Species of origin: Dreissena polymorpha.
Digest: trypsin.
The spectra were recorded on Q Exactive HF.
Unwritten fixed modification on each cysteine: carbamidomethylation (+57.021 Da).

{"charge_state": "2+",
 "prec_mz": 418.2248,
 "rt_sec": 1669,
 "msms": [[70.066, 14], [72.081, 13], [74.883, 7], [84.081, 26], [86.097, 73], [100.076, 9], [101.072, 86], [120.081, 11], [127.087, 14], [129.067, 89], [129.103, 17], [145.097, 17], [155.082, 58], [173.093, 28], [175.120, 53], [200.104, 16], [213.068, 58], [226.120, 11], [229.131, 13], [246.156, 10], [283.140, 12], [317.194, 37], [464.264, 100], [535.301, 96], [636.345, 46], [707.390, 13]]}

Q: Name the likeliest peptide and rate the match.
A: GAATAFAAR (very strong)

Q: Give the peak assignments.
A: 101.072 a2; 120.081 immonium F; 129.067 b2; 145.097 internal AT-CO; 155.082 internal AT-H2O; 173.093 internal AT; 175.120 y1; 200.104 b3; 229.131 y2-NH3; 246.156 y2; 283.140 b4-H2O; 317.194 y3; 464.264 y4; 535.301 y5; 636.345 y6; 707.390 y7

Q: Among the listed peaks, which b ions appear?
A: b2 and b3.

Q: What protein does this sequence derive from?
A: Uncharacterized protein (DPMN_031324, A0A9D4RH80), residues 1695 to 1703.

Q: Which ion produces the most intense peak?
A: m/z 464.264 is due to y4, that is, the last 4 residues (FAAR), charge 1+.

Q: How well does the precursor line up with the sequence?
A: The calculated m/z comes out at 418.2247, for an error of +0.3 ppm.